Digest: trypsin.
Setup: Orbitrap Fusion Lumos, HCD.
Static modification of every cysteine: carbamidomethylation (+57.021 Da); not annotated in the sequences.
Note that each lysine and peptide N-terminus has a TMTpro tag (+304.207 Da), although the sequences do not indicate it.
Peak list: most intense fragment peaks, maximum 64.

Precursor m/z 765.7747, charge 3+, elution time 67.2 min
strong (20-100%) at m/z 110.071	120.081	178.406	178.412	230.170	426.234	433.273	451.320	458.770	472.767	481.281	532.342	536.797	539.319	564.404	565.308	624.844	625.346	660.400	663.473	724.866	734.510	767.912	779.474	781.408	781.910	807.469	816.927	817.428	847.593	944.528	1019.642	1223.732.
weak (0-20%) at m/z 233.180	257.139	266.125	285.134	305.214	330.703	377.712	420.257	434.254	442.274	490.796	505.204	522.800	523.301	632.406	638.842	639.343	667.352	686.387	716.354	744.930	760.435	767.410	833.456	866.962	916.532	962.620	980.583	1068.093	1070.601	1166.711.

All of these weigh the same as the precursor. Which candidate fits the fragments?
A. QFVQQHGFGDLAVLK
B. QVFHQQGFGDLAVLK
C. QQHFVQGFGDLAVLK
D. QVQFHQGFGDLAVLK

D: QVQFHQGFGDLAVLK.

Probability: 99%
Peak labels: 110.07 [H immonium], 120.08 [F immonium], 257.14 [internal FH-CO], 266.13 [internal HQ], 285.13 [internal FH], 305.21 [cleaved tag], 433.27 [b1+], 451.32 [y1+], 472.77 [b5++], 532.34 [b2+], 536.80 [b6++], 564.40 [y2+], 565.31 [b7++], 632.41 [a3+], 638.84 [b8++], 639.34 [b8++ 13C], 660.40 [b3+], 663.47 [y3+], 667.35 [b9++], 716.35 [b10-NH3++], 724.87 [b10++], 734.51 [y4+], 744.93 [y11++], 779.47 [a4+], 781.41 [b11++], 807.47 [b4+], 816.93 [b12++], 817.43 [b12++ 13C], 847.59 [y5+], 916.53 [a5+], 944.53 [b5+], 962.62 [y6+], 1019.64 [y7+], 1166.71 [y8+], 1223.73 [y9+]